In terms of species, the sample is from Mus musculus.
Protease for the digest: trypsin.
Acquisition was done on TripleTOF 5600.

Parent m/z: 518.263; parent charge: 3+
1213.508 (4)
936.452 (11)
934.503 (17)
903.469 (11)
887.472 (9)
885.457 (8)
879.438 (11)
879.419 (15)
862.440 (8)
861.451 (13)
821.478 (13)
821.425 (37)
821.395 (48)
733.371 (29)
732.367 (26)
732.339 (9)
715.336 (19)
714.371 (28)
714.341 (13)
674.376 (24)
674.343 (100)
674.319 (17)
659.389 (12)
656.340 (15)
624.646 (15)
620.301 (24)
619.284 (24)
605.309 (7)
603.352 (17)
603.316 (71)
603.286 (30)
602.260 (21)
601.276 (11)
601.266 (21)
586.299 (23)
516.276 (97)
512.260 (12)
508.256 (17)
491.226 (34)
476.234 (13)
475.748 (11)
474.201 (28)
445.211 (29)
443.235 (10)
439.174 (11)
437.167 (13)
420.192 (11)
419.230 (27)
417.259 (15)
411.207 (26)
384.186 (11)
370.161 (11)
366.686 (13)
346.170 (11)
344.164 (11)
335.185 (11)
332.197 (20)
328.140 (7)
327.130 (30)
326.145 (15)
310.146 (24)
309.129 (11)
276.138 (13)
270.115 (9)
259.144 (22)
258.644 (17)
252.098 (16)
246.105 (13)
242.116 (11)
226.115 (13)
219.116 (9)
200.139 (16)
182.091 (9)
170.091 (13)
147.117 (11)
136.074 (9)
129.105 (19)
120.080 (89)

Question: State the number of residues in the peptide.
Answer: Number of residues: 15.

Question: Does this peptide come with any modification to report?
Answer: No modifications to list.

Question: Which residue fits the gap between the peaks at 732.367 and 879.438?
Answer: Gap: 147.071 | Match: phenylalanine (F) | Residue mass: 147.068

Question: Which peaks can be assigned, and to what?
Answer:
* 120.08 = immonium F
* 182.09 = b2-18
* 242.12 = internal PSG
* 258.64 = y5^2
* 259.14 = a3
* 326.15 = b4-18
* 327.13 = b4-17
* 332.20 = y3
* 411.21 = y8^2
* 419.23 = y4
* 474.20 = b5-17
* 491.23 = b5
* 512.26 = precursor-18^3
* 516.28 = y5
* 601.28 = b6-18
* 602.26 = b6-17
* 603.32 = y6
* 605.31 = y11^2
* 619.28 = b6
* 656.34 = y7-18
* 674.34 = y7
* 714.37 = b7-18
* 715.34 = b7-17
* 732.37 = b7
* 821.43 = y8
* 879.44 = b8
* 934.50 = y9

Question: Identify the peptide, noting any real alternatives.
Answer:
1) QASGFQLFASPSGQK: near certain

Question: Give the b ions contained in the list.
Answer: b5, b6, b7 and b8.